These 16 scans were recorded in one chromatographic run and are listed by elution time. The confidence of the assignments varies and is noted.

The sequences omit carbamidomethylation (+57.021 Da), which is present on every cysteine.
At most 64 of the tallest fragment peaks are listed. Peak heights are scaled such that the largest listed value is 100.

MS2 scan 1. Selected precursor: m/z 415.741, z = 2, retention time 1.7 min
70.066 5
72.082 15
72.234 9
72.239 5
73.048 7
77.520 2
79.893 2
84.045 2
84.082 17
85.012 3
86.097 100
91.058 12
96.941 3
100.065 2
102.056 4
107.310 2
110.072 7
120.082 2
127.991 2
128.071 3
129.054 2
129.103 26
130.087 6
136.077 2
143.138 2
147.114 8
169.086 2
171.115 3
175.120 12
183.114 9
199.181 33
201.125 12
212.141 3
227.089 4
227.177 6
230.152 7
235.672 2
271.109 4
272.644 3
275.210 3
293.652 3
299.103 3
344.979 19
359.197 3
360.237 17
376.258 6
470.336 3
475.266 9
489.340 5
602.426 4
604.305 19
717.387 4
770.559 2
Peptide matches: unknown

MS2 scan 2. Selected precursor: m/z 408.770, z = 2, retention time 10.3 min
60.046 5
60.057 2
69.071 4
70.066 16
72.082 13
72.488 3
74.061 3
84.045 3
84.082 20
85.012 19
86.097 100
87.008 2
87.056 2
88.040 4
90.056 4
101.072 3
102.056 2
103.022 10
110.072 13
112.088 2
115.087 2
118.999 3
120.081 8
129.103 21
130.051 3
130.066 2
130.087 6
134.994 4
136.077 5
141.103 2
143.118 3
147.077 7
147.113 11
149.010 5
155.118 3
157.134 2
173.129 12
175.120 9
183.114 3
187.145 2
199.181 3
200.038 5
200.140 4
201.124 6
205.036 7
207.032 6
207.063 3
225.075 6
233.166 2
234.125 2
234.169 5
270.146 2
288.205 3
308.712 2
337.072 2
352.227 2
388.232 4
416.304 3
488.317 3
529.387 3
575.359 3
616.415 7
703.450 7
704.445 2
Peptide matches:
1. ISSIIRK (80%)
2. none of these (20%)
Fragment assignments:
immonium L/I 86.097
y1-H2O 129.103
immonium K-NH3 84.082
a2 173.129
y1 147.113
y5 616.415
y6 703.450
b2 201.124
y1-NH3 130.087
immonium S 60.046
b2-H2O 183.114
y3 416.304
y4 529.387
immonium R-NH3 112.088
b3-H2O 270.146
y5^2 308.712
y6^2 352.227

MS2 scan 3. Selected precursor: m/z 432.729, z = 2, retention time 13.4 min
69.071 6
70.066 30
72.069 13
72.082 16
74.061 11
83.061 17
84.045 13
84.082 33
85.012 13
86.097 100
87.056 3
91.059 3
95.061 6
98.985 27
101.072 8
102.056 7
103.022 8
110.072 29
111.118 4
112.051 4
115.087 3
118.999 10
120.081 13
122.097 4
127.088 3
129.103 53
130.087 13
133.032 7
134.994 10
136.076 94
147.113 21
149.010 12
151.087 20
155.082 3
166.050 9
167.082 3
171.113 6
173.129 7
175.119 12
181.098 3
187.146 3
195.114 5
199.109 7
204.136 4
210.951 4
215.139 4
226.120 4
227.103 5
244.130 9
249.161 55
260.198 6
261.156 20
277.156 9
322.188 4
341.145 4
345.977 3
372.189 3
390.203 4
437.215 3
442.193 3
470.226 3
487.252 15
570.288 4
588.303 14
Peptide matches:
1. YITPENK (85%)
2. none of these (15%)
PTMs: none
Monoisotopic mass: 863.4389 Da
Stretches of unproven order: Y1-I2
Fragment assignments:
immonium L/I 86.097
immonium Y 136.076
a2 249.161
y1-H2O 129.103
immonium K-NH3 84.082
immonium P 70.066
y1 147.113
y2 261.156
y4 487.252
y5 588.303
immonium E-H2O 84.045
y1-NH3 130.087
immonium T 74.061
y4^2 244.130
b2 277.156
internal TP 199.109
immonium E 102.056
internal TP-CO 171.113
internal PE 227.103
internal IT 215.139
internal PEN 341.145
y5-H2O 570.288
y3 390.203
immonium N 87.056
y3-H2O 372.189
y4-NH3 470.226
internal IT-CO 187.146
internal TPEN 442.193
internal TP-H2O 181.098

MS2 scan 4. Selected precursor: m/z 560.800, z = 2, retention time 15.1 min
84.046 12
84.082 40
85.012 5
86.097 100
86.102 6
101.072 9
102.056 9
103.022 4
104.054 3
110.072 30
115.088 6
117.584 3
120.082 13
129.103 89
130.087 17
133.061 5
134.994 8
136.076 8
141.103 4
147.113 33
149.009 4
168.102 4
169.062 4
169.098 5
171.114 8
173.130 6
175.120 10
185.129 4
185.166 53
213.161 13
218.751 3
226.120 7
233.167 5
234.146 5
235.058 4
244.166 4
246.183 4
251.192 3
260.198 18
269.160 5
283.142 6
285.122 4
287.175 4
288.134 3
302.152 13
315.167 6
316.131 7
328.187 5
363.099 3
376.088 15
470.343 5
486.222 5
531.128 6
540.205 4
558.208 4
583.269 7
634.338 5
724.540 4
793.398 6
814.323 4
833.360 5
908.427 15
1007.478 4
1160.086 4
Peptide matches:
1. IVDSGGSATVSK (40%)
2. none of these (60%)
Fragment assignments:
immonium L/I 86.097
y1-H2O 129.103
a2 185.166
immonium K-NH3 84.082
y1 147.113
y1-NH3 130.087
y10 908.427
b2 213.161
y9 793.398
y2 234.146
b3 328.187

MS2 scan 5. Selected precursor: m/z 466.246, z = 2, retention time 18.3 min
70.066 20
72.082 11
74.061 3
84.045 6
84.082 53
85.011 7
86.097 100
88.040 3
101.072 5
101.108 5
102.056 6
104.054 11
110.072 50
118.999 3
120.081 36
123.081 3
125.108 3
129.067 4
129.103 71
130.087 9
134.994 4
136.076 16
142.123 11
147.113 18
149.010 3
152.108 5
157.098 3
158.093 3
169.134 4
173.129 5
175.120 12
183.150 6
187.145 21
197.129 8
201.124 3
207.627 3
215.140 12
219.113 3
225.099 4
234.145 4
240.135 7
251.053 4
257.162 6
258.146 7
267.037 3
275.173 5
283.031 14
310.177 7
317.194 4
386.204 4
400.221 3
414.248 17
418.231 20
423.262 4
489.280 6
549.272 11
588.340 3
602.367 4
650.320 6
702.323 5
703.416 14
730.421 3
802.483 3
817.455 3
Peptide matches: unknown

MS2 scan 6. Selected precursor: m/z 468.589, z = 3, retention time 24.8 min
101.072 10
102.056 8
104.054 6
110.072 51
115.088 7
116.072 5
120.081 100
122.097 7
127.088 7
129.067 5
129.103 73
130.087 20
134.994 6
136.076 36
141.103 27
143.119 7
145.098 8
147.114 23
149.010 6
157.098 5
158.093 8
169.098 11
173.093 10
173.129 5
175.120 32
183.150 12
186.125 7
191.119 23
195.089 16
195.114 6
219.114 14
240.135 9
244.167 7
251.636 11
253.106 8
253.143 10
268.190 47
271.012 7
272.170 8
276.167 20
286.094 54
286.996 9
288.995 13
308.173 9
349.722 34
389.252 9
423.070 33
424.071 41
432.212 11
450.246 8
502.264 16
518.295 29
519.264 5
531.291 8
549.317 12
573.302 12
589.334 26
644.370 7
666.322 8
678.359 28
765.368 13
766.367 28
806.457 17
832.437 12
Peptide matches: not identified

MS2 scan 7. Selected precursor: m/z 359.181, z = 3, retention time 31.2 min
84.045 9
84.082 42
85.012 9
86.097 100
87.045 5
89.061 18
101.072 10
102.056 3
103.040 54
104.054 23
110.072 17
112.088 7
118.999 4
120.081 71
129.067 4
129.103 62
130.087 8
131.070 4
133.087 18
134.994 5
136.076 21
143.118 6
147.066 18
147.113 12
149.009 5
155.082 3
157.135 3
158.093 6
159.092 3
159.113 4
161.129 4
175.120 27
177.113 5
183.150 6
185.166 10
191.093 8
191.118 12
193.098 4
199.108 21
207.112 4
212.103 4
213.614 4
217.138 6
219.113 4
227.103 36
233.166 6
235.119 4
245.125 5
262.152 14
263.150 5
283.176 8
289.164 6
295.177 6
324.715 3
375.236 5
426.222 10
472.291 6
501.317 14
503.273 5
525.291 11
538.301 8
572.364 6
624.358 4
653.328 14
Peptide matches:
1. MYKDYLSR (95%)
PTMs: none
Monoisotopic mass: 1074.5168 Da
Stretches of unproven order: M1-K3
Fragment assignments:
immonium L/I 86.097
immonium K-NH3 84.082
y1 175.120
immonium M 104.054
immonium Y 136.076
y2 262.152
y5 653.328
y4 538.301
immonium R-NH3 112.088
y1-NH3 158.093
y3 375.236
y2-NH3 245.125

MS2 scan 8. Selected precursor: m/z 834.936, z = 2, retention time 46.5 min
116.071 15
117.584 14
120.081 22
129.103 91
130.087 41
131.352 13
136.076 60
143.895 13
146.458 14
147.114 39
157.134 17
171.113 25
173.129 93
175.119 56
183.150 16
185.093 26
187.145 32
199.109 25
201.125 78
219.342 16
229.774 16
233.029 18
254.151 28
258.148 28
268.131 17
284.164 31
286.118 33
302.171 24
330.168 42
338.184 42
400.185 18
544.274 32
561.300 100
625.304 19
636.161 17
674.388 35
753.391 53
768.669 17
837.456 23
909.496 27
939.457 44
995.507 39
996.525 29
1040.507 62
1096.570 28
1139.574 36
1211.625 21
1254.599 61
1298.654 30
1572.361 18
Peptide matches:
1. TVTLDVTADKTGEYR (90%)
PTMs: none
Monoisotopic mass: 1667.8366 Da
Stretches of unproven order: T1-V2, A8-D9, T11-E13
Fragment assignments:
a2 173.129
b2 201.125
y9 1040.507
y11 1254.599
immonium Y 136.076
y1 175.119
y6 753.391
y8 939.457
internal TLD 330.168
y2 338.184
y10 1139.574
b3-H2O 284.164
b3 302.171
y5 625.304

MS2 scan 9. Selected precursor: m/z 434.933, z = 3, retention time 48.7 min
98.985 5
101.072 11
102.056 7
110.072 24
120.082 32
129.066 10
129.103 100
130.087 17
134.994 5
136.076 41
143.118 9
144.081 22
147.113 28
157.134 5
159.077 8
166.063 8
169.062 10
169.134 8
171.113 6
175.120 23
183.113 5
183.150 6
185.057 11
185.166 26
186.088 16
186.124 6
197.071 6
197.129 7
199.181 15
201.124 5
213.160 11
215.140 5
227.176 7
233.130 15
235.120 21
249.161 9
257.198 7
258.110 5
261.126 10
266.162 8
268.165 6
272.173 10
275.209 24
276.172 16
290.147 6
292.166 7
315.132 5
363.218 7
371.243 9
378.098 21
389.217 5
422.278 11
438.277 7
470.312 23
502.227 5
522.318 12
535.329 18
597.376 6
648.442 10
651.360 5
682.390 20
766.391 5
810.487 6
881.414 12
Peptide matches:
1. IGQEQVLLFKK (90%)
PTMs: none
Monoisotopic mass: 1301.7707 Da
Stretches of unproven order: I1-G2, Q3-V6
Fragment assignments:
y1-H2O 129.103
immonium F 120.082
y1 147.113
y2 275.209
y1-NH3 130.087
y3 422.278
immonium Q 101.072
y5 648.442
a2 143.118
y2-H2O 257.198
immonium E 102.056
b2 171.113
Likely also present: VLIVDDEPHIR, charge 3, m/z 435.91; its peaks: y1 175.120, b2 213.160, y4 522.318, y5 651.360, y6 766.391, y7 881.414

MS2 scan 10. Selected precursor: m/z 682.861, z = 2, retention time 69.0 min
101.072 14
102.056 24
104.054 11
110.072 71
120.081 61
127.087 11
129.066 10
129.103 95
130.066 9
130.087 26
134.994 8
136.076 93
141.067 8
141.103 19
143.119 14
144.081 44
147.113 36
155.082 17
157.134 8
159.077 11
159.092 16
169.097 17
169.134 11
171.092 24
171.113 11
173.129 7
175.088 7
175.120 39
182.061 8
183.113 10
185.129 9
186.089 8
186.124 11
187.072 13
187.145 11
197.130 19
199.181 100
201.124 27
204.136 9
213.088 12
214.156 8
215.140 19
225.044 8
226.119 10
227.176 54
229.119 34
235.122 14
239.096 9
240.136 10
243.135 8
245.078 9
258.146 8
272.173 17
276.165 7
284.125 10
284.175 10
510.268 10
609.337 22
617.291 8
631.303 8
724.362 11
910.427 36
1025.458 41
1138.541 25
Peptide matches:
1. LLIDGEDVATYR (98%)
PTMs: none
Monoisotopic mass: 1363.6983 Da
Stretches of unproven order: G5-E6, A9-Y11
Fragment assignments:
a2 199.181
immonium Y 136.076
b2 227.176
y9 1025.458
y1 175.120
y8 910.427
y10 1138.541
immonium E 102.056
y5 609.337
y6 724.362
y4 510.268

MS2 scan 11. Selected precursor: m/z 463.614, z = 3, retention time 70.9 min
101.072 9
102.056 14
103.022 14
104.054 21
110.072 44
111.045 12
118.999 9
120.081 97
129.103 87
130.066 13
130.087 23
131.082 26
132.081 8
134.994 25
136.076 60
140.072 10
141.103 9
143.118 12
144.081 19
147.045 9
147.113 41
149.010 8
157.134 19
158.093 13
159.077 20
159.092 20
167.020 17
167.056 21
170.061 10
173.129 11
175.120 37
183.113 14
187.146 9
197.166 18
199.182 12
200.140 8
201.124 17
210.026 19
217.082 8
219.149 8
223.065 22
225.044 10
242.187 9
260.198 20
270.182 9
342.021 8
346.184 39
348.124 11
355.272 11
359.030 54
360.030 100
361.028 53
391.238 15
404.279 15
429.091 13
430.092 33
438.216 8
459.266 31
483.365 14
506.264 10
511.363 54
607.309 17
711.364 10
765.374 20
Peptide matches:
1. KLVGLISATDMLK (98%)
PTMs: none
Monoisotopic mass: 1387.8109 Da
Stretches of unproven order: K1-L2, V3-L5, S7-A8
Fragment assignments:
y1-H2O 129.103
b5 511.363
y1 147.113
y1-NH3 130.087
immonium M 104.054
y7 765.374
y2 260.198
y5 607.309
y3 391.238
a5 483.365
y4 506.264
b2 242.187

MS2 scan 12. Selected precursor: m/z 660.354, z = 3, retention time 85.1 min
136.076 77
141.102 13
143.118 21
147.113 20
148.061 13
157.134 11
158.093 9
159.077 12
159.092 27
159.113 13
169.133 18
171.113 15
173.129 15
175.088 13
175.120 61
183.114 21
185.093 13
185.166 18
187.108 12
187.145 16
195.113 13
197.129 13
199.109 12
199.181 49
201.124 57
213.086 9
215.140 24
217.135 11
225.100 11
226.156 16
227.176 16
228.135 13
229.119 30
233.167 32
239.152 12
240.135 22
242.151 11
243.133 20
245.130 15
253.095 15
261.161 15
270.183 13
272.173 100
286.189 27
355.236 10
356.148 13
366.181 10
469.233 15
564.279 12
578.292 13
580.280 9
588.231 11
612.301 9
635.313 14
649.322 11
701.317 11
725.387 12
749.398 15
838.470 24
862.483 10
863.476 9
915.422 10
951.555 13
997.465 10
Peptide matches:
1. IIQKPEEIIDVIDHSTE (95%)
PTMs: none
Monoisotopic mass: 1978.0259 Da
Stretches of unproven order: K4-E7, D10-V11, D13-T16
Fragment assignments:
a2 199.181
b4-H2O^2 233.167
b7 838.470
b2 227.176
b8 951.555
y1 148.061
y5 588.231
y6 701.317
y8 915.422
b3 355.236

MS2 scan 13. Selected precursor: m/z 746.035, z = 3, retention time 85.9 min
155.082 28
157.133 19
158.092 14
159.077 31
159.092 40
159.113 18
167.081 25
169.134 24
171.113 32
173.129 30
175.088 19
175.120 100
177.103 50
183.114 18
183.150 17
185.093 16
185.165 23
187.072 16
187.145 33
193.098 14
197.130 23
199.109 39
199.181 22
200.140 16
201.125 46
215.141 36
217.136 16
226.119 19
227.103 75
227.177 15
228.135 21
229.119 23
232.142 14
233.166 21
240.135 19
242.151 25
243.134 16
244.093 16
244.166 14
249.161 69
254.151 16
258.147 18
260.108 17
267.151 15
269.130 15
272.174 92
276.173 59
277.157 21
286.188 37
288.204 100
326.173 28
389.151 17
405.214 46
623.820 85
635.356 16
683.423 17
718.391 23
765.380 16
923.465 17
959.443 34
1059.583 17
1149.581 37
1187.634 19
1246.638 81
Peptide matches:
1. YIQMEPEVPPEFNMKDIR (90%)
PTMs: none
Monoisotopic mass: 2235.0704 Da
Stretches of unproven order: Y1-I2, M4-V8, P10-D16
Fragment assignments:
y1 175.120
y2 288.204
y10^2 623.820
y10 1246.638
a2 249.161
b3 405.214
y9 1149.581
internal PEV 326.173
b2 277.157
internal QME 389.151
y1-NH3 158.092

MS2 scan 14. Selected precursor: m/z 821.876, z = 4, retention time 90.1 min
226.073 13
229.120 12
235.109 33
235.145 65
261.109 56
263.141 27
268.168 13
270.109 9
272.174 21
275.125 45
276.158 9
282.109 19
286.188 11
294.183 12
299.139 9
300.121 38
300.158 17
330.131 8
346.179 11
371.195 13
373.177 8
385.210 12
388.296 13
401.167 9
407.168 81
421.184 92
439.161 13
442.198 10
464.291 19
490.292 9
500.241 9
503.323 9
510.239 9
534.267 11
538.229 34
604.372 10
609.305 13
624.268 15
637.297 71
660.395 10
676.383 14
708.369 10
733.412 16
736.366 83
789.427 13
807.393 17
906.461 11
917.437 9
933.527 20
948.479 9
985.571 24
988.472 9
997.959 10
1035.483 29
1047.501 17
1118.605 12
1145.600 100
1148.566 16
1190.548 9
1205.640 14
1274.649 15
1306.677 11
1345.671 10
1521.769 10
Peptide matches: no confident match

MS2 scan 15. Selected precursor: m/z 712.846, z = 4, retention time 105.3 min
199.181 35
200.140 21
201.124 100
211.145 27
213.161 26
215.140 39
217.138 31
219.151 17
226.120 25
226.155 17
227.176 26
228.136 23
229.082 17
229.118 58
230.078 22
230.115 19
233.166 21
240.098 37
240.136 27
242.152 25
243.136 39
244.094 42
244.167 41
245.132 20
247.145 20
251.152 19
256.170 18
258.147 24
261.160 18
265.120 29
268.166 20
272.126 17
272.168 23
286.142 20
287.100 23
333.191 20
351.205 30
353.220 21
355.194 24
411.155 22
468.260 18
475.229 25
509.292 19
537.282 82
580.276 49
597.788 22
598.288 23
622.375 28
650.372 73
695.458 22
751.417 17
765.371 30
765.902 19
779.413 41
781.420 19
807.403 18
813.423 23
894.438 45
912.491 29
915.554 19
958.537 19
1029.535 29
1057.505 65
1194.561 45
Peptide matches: unknown

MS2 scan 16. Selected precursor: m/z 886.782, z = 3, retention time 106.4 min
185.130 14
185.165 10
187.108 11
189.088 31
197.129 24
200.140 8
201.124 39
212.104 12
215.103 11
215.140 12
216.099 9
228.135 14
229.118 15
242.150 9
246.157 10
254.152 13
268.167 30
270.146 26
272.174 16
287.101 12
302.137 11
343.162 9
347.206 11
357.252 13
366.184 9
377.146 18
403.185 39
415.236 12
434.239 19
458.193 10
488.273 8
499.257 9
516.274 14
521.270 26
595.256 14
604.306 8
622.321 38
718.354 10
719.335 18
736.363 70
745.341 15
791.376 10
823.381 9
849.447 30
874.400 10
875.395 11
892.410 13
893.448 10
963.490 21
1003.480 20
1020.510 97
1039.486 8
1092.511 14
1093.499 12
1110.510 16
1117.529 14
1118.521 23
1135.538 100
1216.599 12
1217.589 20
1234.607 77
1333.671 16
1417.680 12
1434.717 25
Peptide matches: no confident match
Some peaks fit a peptide that may have been co-isolated: TSVDINDFFAITVVDGNLNTSSTAR, charge 3, m/z 886.45; its peaks: b2 189.088, y2 246.157, y3 347.206, b4 403.185, y4 434.239, y5 521.270, y7 736.363, b7 745.341, y8 849.447, b8 892.410, y9 963.490, y10 1020.510, b10 1110.510, y11 1135.538, y12 1234.607, y13 1333.671, y14 1434.717

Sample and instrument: The study's record names Candidatus Kuenenia stuttgartensis and Candidatus Brocadia sapporoensis. The sample: material: enrichment culture biomass. Peptides were produced with trypsin as the protease. Instrument and fragmentation method: Q Exactive, HCD.